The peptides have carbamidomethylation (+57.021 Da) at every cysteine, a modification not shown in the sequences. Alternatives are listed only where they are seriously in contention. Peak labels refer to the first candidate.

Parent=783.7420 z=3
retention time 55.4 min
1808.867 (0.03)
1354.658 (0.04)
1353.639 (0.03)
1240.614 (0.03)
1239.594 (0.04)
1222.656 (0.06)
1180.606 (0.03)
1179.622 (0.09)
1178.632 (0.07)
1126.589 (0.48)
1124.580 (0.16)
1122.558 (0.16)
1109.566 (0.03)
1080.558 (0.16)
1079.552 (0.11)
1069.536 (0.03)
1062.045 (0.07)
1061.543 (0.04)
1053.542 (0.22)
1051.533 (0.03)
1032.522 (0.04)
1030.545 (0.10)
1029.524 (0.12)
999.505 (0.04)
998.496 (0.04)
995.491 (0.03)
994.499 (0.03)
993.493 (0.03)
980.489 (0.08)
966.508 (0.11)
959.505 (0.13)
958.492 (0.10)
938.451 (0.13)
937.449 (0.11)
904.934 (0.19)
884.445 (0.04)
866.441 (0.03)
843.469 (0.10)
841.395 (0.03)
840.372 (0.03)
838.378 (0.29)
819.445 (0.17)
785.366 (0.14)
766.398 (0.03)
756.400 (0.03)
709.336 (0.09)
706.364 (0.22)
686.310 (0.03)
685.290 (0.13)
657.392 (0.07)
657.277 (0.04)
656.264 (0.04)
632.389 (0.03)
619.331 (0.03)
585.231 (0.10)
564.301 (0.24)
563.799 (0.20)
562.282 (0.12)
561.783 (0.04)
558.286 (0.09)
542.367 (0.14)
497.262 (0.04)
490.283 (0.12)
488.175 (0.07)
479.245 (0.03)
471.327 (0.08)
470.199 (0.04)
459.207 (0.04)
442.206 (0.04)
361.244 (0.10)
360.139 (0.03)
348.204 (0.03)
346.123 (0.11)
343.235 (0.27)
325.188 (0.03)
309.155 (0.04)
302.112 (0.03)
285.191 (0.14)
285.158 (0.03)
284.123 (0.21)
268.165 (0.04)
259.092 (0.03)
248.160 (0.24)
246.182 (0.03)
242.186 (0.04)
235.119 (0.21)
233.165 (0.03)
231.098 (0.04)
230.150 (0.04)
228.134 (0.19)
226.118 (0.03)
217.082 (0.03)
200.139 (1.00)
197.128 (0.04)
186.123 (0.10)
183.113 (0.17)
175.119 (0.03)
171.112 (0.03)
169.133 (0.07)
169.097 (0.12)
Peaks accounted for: 248.160 = y2 +TK, 361.244 = y3 +I, 490.283 = y4 +E, 619.331 = y5 +E, 706.364 = y6 +S, 819.445 = y7 +I, 966.508 = y8 +F, 1053.542 = y9 +S, 1124.580 = y10 +A, 1239.594 = y11 +D, 1353.639 = y12 +N, 1808.867 = y16, 904.934 = y16++, 1061.543 = y19++ +GKK, 228.134 = b2 +NI, 285.158 = b3 +G, 1051.533 = b19++, 230.150 = y2-H2O, 343.235 = y3-H2O, 1109.566 = y20-NH3++, 200.139 = a2, 309.155 = internal PPN, 346.123 = internal SEE, 459.207 = internal ISEE, 685.290 = internal PPNFND, 1062.045 = y19++ isotope
Ranked matches:
  NIGKKPPNFNDASFISEEITK	very high
Monoisotopic mass: 2348.2012 Da
Explained intensity: 38%
Cleavages seen: 14 of 20
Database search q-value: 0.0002
From protein: ATP synthase subunit gamma (DPMN_016351, A0A9D4N9K0)
Species: Dreissena polymorpha
Order not shown by the fragments: N1-I2, P6-F9, T20-K21

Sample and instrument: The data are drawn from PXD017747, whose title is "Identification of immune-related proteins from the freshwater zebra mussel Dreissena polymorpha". Source organism: Dreissena polymorpha. Enzyme used for proteolysis: trypsin. Measured on Q Exactive HF.